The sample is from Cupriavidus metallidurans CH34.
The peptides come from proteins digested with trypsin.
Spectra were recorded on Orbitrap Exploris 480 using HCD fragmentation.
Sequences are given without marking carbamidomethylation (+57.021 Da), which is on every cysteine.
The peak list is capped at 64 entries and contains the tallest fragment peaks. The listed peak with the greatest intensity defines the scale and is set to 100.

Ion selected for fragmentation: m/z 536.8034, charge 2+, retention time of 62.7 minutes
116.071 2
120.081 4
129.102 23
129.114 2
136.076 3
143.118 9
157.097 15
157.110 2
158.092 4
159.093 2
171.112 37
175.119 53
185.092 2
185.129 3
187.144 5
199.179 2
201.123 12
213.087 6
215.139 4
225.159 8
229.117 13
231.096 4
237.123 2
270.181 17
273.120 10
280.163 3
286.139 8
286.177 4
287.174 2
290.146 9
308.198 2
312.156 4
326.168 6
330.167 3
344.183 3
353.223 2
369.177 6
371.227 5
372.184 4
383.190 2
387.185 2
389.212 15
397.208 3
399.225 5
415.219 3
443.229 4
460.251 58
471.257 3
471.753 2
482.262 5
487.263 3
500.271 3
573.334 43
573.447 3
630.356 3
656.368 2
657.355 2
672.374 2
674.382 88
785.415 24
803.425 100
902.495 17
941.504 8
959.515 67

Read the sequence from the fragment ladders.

The precursor ion (m/z 536.8034, charge 2+) has a neutral mass of 1071.592 Da.

The y ions, taken from the C-terminus, build up from water plus a proton (19.018):
y1 175.119: +156.101 = R
y2 290.146: +115.027 = D
y3 389.212: +99.066 = V
y4 460.251: +71.039 = A
y5 573.334: +113.083 = L/I
y6 674.382: +101.048 = T
y7 803.425: +129.043 = E
y8 902.495: +99.070 = V
y9 959.515: +57.020 = G
The gap from the last y ion to the whole peptide (MH+) is 113.08, which corresponds to L/I

Take a proton (1.007) as the start and read the b series from the N-terminus:
b2 171.112: +170.105 = a gap consistent with A + V, or G + L/I
b3 270.181: +99.069 = V
b4 399.225: +129.044 = E
b5 500.271: +101.046 = T

Record: peptide LGVETIAVDR, matched; mass 1071.592 Da, calculated. These steps cannot tell L from I.

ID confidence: 99%
Ions assigned: y7 803.425 | y6 674.382 | y9 959.515 | y4 460.251 | y1 175.119 | y5 573.334 | b2 171.112 | y7-H2O 785.415 | int. GV-CO 129.102 | y8 902.495 | b3 270.181 | y3 389.212 | int. GV 157.097 | int. VE 229.117 | int. VE-CO 201.123 | y2-NH3 273.120 | a2 143.118 | y2 290.146 | y9-H2O 941.504 | int. GVE 286.139 | int. ETI-H2O 326.168 | int. ET-H2O 213.087 | b5-H2O 482.262 | b4 399.225 | a4 371.227 | int. TI-CO 187.144 | int. ET 231.096 | y3-NH3 372.184 | int. VET-H2O 312.156 | int. TIA 286.177 | y4-NH3 443.229 | int. TI 215.139 | y1-NH3 158.092 | int. ETIA 415.219 | b5 500.271 | int. IA 185.129 | int. VET 330.167 | y9-H2O^2 471.257 | int. ETI 344.183 | y6-H2O 656.368 | int. GVET 387.185 | y9-NH3^2 471.753 | y6-NH3 657.355 | imm. R 129.114 | y1-H2O 157.110 | y5^2 287.174